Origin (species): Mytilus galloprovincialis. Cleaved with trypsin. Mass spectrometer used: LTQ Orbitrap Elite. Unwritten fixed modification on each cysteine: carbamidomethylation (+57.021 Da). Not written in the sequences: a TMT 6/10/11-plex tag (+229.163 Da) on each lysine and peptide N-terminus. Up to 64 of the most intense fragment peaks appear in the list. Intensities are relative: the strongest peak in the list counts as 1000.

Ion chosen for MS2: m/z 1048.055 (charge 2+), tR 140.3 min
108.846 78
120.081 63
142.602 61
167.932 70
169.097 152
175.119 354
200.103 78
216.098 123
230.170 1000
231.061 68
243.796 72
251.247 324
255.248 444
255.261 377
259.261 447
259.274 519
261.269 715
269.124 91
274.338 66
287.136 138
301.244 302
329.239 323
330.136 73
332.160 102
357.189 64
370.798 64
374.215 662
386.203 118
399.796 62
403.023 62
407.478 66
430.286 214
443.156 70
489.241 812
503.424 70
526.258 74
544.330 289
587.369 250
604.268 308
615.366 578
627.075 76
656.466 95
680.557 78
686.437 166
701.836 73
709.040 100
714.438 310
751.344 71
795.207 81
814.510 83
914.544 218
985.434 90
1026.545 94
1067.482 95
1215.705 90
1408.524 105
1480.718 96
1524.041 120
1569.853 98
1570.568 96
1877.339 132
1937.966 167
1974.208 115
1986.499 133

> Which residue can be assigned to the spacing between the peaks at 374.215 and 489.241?
Peak-to-peak difference 115.026; matches aspartate (D), residue mass 115.027.

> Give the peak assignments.
whole tag (230.170); y4 (489.241); y3 (374.215); b4 (615.366); y1 (175.119); b1 (329.239); b5 (714.438); y5 (604.268); a1 (301.244); b3 (544.330); a4 (587.369); b7 (914.544); b2 (430.286); a5 (686.437); internal-TNA (287.136); internal-TNAV (386.203); internal-PAY (332.160); internal-TNA-18 (269.124); y8 (985.434); y6 (751.344); y3-17 (357.189); immonium F (120.081)

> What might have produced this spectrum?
{"VTNAVVTVPAYFN[Deamidated]DAQR": "almost certain, 99%"}

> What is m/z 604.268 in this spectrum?
For m/z 604.268, the assignment is y5: the last 5 residues (NDAQR), charge 1+.

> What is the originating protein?
Endoplasmic reticulum chaperone BIP (MGAL_10B023961, A0A8B6FZ95), residues 159 to 175 (other genes whose proteins hold it: 3).

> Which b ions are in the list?
b1, b2, b3, b4, b5 and b7.

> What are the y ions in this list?
y1, y3, y4, y5, y6 and y8.